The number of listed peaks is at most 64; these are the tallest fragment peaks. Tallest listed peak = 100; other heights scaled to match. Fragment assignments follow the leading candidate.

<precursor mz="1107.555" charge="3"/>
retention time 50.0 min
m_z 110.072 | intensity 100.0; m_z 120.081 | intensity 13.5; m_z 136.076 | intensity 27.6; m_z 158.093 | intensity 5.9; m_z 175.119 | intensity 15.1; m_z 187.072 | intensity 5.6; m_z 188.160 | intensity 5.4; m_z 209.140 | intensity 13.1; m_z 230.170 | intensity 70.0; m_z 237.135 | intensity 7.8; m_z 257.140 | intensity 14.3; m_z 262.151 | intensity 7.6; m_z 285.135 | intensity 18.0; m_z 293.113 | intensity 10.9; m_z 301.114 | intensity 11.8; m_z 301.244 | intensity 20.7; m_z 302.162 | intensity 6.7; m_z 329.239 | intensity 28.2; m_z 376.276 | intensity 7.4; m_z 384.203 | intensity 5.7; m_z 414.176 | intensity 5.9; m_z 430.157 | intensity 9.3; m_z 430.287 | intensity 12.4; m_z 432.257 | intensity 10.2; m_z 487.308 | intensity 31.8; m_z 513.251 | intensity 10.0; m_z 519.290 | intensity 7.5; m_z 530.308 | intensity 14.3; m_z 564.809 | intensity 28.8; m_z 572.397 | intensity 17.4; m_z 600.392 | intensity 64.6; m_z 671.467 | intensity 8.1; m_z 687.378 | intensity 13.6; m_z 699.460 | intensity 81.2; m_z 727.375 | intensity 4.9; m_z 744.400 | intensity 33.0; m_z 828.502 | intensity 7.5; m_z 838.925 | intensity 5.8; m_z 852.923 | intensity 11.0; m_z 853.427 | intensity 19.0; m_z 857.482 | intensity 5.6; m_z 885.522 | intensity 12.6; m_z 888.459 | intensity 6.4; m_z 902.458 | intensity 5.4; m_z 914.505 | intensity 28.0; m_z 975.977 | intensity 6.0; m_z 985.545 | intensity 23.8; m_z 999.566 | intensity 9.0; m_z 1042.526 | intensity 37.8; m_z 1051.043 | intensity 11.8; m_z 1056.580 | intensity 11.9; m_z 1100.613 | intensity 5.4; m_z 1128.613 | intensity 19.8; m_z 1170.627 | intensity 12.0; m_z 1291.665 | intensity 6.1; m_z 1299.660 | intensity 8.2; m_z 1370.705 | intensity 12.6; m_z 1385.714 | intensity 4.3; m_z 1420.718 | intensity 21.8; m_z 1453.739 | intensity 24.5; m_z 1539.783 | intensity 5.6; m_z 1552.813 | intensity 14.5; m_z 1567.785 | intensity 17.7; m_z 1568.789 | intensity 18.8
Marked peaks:
- 175.119: y1
- 262.151: y2
- 432.257: y4
- 519.290: y5
- 687.378: y7
- 744.400: y8
- 857.482: y9
- 914.505: y10
- 985.545: y11
- 1056.580: y12
- 1170.627: y13
- 1299.660: y14
- 1370.705: y15
- 329.239: b1
- 430.287: b2
- 487.308: b3
- 600.392: b4
- 699.460: b5
- 828.502: b6
- 885.522: b7
- 999.566: b8
- 1128.613: b9
- 1291.665: b10
- 1420.718: b11
- 1567.785: b12
- 852.923: b13++
- 902.458: b14++
- 975.977: b15++
- 158.093: y1-NH3
- 727.375: y8-NH3
- 1453.739: y16-CH4SO
- 1552.813: y17-CH4SO
- 301.244: a1
- 572.397: a4
- 671.467: a5
- 1100.613: a9
- 1539.783: a12
- 187.072: EG internal
- 209.140: HV-CO internal
- 237.135: HV internal
- 257.140: FH-CO internal
- 285.135: FH internal
- 293.113: EY internal
- 301.114: EGN internal
- 384.203: FHV internal
- 414.176: EFH internal
- 430.157: EGNE internal
- 110.072: immonium H
- 120.081: immonium F
- 136.076: immonium Y
- 230.170: tag ion
- 853.427: b13++ iso1
- 1568.789: b12 iso1
Top candidate: [TMT6plex]-VTGLVEGNEYEFHVM[Oxidation]AENAAGIGPASGISR 0.99
Modifications: a TMT 6/10/11-plex tag on the N-terminus and oxidation on M15
Chemical formula: C141[13C]4H227N38[15N]O48S
Cleavages seen: 27 of 29
Protein match: Titin (Ttn, A2ASS6)
Organism: Mus musculus
Stretches of unproven order: P24-A25, G27-I28

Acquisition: Source species: Mus musculus. Conditions of this sample: strain: C57BL/6 background; material: tibialis anterior muscle; health: mixed: healthy and Duchenne muscular dystrophy models; time: 80 weeks of age; multiplexed genotypes: wild type, mdx, mdx52 (3 mice each); fraction: IEF fraction 36. Proteolysis was carried out with trypsin. Fragmentation by HCD; spectra measured on Q Exactive.